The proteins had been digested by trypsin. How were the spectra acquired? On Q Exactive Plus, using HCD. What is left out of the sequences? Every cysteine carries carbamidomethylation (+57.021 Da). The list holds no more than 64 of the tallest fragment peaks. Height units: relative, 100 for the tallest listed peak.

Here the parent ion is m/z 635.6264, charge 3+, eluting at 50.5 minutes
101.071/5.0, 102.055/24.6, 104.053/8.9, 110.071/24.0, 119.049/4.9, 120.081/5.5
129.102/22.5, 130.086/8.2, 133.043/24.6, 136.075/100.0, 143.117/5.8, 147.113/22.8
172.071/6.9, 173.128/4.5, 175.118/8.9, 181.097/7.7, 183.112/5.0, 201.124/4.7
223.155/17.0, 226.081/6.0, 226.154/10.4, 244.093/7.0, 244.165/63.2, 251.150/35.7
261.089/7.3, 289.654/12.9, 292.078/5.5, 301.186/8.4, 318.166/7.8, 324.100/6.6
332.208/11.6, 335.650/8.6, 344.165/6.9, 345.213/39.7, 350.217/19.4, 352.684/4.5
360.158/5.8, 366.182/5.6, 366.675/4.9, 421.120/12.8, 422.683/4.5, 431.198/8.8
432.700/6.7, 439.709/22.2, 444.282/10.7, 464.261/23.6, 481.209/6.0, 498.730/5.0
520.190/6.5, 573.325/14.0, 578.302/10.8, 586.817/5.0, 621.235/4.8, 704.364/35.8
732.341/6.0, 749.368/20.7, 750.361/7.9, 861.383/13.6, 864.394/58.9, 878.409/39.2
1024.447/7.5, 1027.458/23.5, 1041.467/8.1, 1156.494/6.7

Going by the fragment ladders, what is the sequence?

Precursor at m/z 635.6264 and 3+, hence neutral mass 1903.857 Da.

y ions read from the C-terminal end; the starting point is water plus a proton (19.018):
y1 147.113: +128.095 = K
y2 244.165: +97.052 = P
y3 345.213: +101.048 = T
y4 444.282: +99.069 = V
y5 573.325: +129.043 = E
y6 704.364: +131.039 = M
y7 864.394: +160.030 = C(+57.02)
y8 1027.458: +163.064 = Y
y9 1156.494: +129.036 = E
From the end of the y ladder to the whole peptide (MH+): 748.37 = a gap of unknown composition

b ions read from the N-terminal end; the starting point is a proton (1.007):
b2 251.150: +250.143 = tentatively H + L/I, order unknown
b3 350.217: +99.067 = V
b4 464.261: +114.044 = N
b5 578.302: +114.041 = N
b7 749.368: +171.066 = tentatively G + N, order unknown
b8 878.409: +129.041 = E
b9 1041.467: +163.058 = Y

So far the sequence reads {250.143}VNN{171.066}EYCMEVTPK, with masses in place of the unread parts.

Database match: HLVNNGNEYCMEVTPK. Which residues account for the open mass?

250.143 Da is HL, whose residues add up to 250.143.
171.066 Da is GN, whose residues add up to 171.064.
The whole peptide comes to 1903.856 Da, against 1903.857 measured.

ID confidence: 99%
Identified fragments: Y immonium 136.075; y(2) 244.165; y(7) 864.394; y(3) 345.213; b(8) 878.409; y(6) 704.364; b(2) 251.150; C(cam) immonium 133.043; E immonium 102.055; H immonium 110.071; b(4) 464.261; y(8) 1027.458; y(1) 147.113; y(1)-H2O 129.102; b(8)++ 439.709; b(7) 749.368; b(3) 350.217; a(2) 223.155; y(5) 573.325; b(8)-NH3 861.383; b(5)++ 289.654; int(CME) 421.120; b(3)-H2O 332.208; b(5) 578.302; y(4) 444.282; y(2)-H2O 226.154; M immonium 104.053; b(8)-NH3++ 431.198; y(1)-NH3 130.086; b(9) 1041.467; b(6)++ 318.166; b(9)-NH3 1024.447; int(ME) 261.089; int(NE) 244.093; int(NG) 172.071; y(9) 1156.494; y(7)++ 432.700; int(YC) 324.100; int(CMEV) 520.190; int(NE-H2O) 226.081; b(7)-NH3 732.341; int(MEV) 360.158; b(7)-H2O++ 366.182; int(CM) 292.078; int(VT-H2O) 183.112; b(7)-NH3++ 366.675; int(VT) 201.124; y(6)++ 352.684; int(VT-CO) 173.128